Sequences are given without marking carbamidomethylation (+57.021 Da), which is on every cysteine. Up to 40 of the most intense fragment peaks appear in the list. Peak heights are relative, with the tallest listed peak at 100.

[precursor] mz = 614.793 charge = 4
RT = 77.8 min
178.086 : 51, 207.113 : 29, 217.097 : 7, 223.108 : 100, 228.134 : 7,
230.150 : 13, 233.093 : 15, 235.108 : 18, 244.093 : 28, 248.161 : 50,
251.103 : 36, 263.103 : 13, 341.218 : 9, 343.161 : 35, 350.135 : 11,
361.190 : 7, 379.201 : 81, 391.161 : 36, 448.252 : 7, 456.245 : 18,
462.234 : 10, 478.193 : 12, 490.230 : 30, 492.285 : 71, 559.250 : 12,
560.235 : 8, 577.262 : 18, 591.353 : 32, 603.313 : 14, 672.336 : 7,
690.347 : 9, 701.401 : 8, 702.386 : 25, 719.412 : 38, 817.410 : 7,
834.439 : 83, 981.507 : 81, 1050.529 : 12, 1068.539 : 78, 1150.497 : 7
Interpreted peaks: [(448.252, "y4"), (1150.497, "y10")]
Candidate: ISHMPIDYIHVSMMDTHATTR
Confidence in the match: 60%
Alternatives: other (confidence 40%)

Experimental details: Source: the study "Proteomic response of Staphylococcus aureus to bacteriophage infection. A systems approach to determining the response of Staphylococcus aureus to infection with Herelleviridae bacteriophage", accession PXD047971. Species of origin: Staphylococcus aureus. Sample conditions: strain: SA191REV (sequence type 239); material: cells; medium: LB. Proteolysis: trypsin. Data acquired on Q Exactive HF.